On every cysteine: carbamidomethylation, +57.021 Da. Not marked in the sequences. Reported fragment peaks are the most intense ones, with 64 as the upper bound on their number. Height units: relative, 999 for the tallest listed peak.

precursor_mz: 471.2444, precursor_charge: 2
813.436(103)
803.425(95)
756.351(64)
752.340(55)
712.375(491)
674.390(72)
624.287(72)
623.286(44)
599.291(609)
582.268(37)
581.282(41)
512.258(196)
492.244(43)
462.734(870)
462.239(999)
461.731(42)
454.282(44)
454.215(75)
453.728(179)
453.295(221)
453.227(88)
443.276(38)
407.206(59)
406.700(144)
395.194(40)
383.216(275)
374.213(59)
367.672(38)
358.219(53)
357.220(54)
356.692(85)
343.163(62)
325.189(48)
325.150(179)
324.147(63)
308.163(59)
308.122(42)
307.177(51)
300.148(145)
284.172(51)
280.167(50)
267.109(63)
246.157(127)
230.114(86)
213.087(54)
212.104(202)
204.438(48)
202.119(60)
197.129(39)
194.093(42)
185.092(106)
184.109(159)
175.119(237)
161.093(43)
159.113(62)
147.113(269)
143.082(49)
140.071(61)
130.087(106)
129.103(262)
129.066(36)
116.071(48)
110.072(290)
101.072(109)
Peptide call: QTLSEHAR, 99%
Mass error: +1.7 ppm
Matched intensity: 58%
Source protein: Atypical kinase COQ8A, mitochondrial (COQ8A, Q8NI60)
Position in protein: 195-202
Protein's organism: Homo sapiens
Assigned peaks:
  175.119 y1
  246.157 y2
  383.216 y3
  512.258 y4
  599.291 y5
  300.148 y5++
  712.375 y6
  356.692 y6++
  230.114 b2
  581.282 y5-H2O
  582.268 y5-NH3
  212.104 b2-H2O
  213.087 b2-NH3
  325.189 b3-H2O
  101.072 a1
  202.119 a2
  462.239 precursor-H2O++
  462.734 precursor-NH3++
  267.109 internal EH
  110.072 immonium H

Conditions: Organism(s): Homo sapiens. Recorded for this sample: run type: pooled QC; method: Q Exactive HF-X, label-free data-dependent acquisition, unfractionated. Protease: trypsin. Peptide fragmentation: HCD.